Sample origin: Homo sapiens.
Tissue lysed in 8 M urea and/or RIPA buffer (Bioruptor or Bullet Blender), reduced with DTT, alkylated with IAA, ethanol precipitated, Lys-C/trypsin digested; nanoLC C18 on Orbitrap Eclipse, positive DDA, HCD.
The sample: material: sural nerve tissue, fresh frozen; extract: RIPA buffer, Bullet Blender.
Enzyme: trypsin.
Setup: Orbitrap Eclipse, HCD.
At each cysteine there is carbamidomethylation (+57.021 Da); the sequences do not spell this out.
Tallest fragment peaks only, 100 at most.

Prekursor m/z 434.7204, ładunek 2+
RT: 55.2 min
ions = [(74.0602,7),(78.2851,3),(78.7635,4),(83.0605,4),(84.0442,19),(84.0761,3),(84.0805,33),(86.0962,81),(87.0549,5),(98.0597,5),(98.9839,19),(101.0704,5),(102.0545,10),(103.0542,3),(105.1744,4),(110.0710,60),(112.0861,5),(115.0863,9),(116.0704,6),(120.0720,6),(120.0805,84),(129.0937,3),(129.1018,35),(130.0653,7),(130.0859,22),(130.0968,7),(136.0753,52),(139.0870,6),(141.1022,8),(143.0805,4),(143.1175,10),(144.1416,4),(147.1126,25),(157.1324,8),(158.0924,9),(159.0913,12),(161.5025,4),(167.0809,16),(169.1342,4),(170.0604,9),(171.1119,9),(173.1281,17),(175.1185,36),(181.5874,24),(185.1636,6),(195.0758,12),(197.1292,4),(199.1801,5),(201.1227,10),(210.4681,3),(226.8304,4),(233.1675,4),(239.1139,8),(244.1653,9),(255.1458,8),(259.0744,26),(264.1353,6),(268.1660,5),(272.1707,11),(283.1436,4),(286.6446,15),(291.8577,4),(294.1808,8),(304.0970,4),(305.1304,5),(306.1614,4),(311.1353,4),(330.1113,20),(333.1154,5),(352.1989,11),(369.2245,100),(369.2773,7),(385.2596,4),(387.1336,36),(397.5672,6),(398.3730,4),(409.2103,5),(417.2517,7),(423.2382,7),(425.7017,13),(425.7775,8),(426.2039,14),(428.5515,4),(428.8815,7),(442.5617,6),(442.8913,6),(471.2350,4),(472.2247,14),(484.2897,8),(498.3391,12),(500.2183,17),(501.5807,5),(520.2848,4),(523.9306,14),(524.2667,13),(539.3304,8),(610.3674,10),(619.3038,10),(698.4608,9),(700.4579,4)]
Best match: [Gln->pyro-Glu]-QM[Oxidation]AGLPPR [99%]
PTMs: cyclisation to pyroglutamate on the N-terminus and oxidation on M2; Molecular formula: C37H61N11O11S; Calculated mass: 867.4273 Da; Explained intensity: 35%; Cleavages seen: 6 of 7; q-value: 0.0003; Measured neutral mass: 867.426 Da; Stretches of unproven order: Q1-M2
Annotated peaks: y3 at 369.2245; L/I immonium at 86.0962; y1 at 175.1185; b4 at 387.1336; b2 at 259.0744; b3 at 330.1113; a1 at 84.0442; b5 at 500.2183; prec-17^2 at 426.2039; a5 at 472.2247; b2-64 at 195.0758; y2 at 272.1707; y3-17 at 352.1989; y6 at 610.3674; y1-17 at 158.0924; y5 at 539.3304; y2-17 at 255.1458; Q immonium at 101.0704; R-17 immonium at 112.0861; internal GLP at 268.1660